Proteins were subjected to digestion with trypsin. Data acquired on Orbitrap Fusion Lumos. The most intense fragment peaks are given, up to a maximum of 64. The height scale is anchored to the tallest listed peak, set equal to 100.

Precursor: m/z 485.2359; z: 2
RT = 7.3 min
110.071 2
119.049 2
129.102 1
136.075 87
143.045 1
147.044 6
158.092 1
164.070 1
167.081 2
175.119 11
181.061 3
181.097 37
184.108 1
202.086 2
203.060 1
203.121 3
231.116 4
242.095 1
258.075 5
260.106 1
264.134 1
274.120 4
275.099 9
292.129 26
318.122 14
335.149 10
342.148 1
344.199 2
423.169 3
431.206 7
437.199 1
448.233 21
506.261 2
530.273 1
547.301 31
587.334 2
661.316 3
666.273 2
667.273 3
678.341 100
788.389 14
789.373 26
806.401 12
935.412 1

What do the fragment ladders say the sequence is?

Neutral mass 968.457 Da (precursor m/z 485.2359, 2+).

In the y series, reading runs from the C-terminus and begins at water plus a proton (19.018):
y1 175.119: +156.101 = R
y2 335.149: +160.030 = C(+57.02)
y3 448.233: +113.084 = L/I
y4 547.301: +99.068 = V
y5 678.341: +131.040 = M
y6 806.401: +128.060 = Q
Last y ion to MH+: 163.06 = Y

Reading from the N-terminal end, the b series starts at a proton (1.007):
b2 292.129: +291.122 = possibly Q + Y (order not shown)
b3 423.169: +131.040 = M

Assigned peptide YQMVIC[Carbamidomethyl]R, theoretical mass 968.457 Da. These steps cannot tell L from I.

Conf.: strong, 85%
Alternative assignments: YQMVLC[Carbamidomethyl]R (very weak, 10%)
Matched peaks (first sequence): y1 +R 175.12; y2 +C[Carbamidomethyl] 335.15; y3 +I 448.23; y4 +V 547.30; y5 +M 678.34; y6 +Q 806.40; b2 +YQ 292.13; b3 +M 423.17; y1-NH3 158.09; y2-NH3 318.12; y3-NH3 431.21; y4-NH3 530.27; y5-NH3 661.32; y6-NH3 789.37; b2-H2O 274.12; b2-NH3 275.10; a2 264.13; internal MV-CO 203.12; internal MV 231.12; internal QM 260.11; internal MVI 344.20; Imm-Y 136.08